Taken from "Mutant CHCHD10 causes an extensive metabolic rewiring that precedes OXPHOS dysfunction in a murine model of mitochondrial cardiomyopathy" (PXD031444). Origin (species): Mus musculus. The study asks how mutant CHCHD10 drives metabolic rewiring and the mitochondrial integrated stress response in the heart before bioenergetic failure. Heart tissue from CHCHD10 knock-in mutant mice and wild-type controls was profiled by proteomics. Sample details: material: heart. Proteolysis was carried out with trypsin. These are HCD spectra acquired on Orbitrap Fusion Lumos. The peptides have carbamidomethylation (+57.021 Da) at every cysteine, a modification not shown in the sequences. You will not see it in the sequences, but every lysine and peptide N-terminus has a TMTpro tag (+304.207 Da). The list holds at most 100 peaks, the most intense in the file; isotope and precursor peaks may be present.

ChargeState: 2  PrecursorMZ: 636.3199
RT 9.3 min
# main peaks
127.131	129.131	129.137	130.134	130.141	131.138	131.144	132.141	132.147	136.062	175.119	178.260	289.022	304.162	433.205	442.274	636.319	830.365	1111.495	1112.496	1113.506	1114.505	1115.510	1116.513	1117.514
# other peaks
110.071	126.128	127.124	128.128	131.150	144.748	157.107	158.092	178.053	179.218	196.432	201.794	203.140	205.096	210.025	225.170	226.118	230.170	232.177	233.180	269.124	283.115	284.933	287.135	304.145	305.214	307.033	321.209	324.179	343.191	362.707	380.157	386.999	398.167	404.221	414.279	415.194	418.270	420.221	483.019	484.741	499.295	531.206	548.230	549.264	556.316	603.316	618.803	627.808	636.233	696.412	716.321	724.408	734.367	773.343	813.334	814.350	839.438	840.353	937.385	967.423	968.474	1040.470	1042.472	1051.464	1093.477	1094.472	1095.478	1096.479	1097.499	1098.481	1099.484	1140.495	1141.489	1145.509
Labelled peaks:
| m/z | ion |
|---|---|
| 636.319 | precursor++ |
| 131.138 | reporter |
| 131.144 | reporter |
| 132.141 | reporter |
| 132.147 | reporter |
| 433.205 | y3 |
| 130.134 | reporter |
| 175.119 | y1 |
| 130.141 | reporter |
| 129.131 | reporter |
| 129.137 | reporter |
| 830.365 | y8 |
| 304.162 | y2 |
| 127.131 | reporter |
| 442.274 | b1 |
| 127.124 | reporter |
| 128.128 | reporter |
| 839.438 | b6 |
| 126.128 | reporter |
| 556.316 | b3 |
| 420.221 | b6++ |
| 414.279 | a1 |
| 305.214 | intact tag |
| 499.295 | b2 |
| 773.343 | y7 |
| 968.474 | b7 |
| 484.741 | b7++ |
| 716.321 | y6 |
| 110.071 | Imm-H |
| 158.092 | y1-NH3 |
| 362.707 | b5++ |
| 531.206 | y4-NH3 |
| 813.334 | y8-NH3 |
| 724.408 | b5 |
| 226.118 | internal GPA |
| 548.230 | y4 |
| 415.194 | y3-H2O |
| 696.412 | a5 |
| 627.808 | precursor-NH3++ |
| 287.135 | y2-NH3 |
| 131.150 | reporter |
| 549.264 | b8++ |
| 157.107 | y1-H2O |
Best hit: HGGPADEER
Match confidence: confident
Lower-ranked matches: none
PTMs: only the fixed ones
Elemental formula: C46[13C]7H83N15[15N]2O19
Monoisotopic mass: 1270.6227 Da
Intensity explained: 59%
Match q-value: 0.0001
Protein: Superoxide dismutase [Cu-Zn] (Sod1, P08228)
Residues: 72-80
Residues whose order the peaks leave open: P4-A5